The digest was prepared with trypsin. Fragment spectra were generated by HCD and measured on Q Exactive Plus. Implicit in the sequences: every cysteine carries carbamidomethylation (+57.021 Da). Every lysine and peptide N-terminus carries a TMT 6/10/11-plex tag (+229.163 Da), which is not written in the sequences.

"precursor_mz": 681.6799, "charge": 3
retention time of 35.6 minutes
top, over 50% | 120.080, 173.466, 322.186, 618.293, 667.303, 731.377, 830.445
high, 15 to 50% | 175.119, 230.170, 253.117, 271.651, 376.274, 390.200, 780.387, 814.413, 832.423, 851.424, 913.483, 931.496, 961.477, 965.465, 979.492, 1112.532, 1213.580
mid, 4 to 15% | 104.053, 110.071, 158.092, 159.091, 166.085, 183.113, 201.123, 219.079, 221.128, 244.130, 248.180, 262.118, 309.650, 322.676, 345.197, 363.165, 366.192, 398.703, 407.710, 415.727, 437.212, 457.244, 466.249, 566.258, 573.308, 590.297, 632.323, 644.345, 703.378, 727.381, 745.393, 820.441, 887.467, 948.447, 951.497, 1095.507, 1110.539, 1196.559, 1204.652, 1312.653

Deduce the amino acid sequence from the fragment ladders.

Precursor m/z 681.6799 at 3+ works out to 2042.018 Da neutral mass.

y-ion ladder, read starting at the C-terminus, from H2O plus a proton (19.018):
y1 175.119: +156.101 = R
y2 322.186: +147.067 = F
y3 437.212: +115.026 = D
y4 566.258: +129.046 = E
y5 667.303: +101.045 = T
y6 780.387: +113.084 = L/I
y7 851.424: +71.037 = A
y8 965.465: +114.041 = N
y9 1112.532: +147.067 = F
y10 1213.580: +101.048 = T
y11 1312.653: +99.073 = V
From the final y ion to the whole peptide (MH+): 730.37 = a gap, left open

In the b series, reading runs from the N-terminus and begins at a proton (1.007):
b1 390.200: +389.193 = C(+57.02) with the terminal +229.16
b3 618.293: +228.093 = a gap, perhaps D + L/I, or E + V, or M + P, or N + N
b4 731.377: +113.084 = L/I
b5 830.445: +99.068 = V
b6 931.496: +101.051 = T

Putting the steps together: C<228.093>LVTFNALTEDFR. This is not a full sequence. Mass does not tell L from I, so L stands for either.

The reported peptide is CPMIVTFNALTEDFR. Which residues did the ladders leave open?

The gap of 228.093 is PM, calculated 228.093.
Total: 2042.017 Da calculated, 2042.018 Da from the precursor.

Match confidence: confident, 99%
Annotation: b4 731.377 | F immonium 120.080 | b3 618.293 | y2 322.186 | b5 830.445 | y5 667.303 | y8 965.465 | y6 780.387 | y7 851.424 | b1 390.200 | b6-H2O 913.483 | b6 931.496 | y9 1112.532 | tag ion 230.170 | y10 1213.580 | y1 175.119 | a4 703.378 | M immonium 104.053 | y10-NH3 1196.559 | y1-NH3 158.092 | y4 566.258 | internal FN 262.118 | internal VT 201.123 | y8-NH3 948.447 | y3 437.212 | a3 590.297 | y9-NH3 1095.507 | internal TFN 363.165 | internal VT-H2O 183.113 | y11 1312.653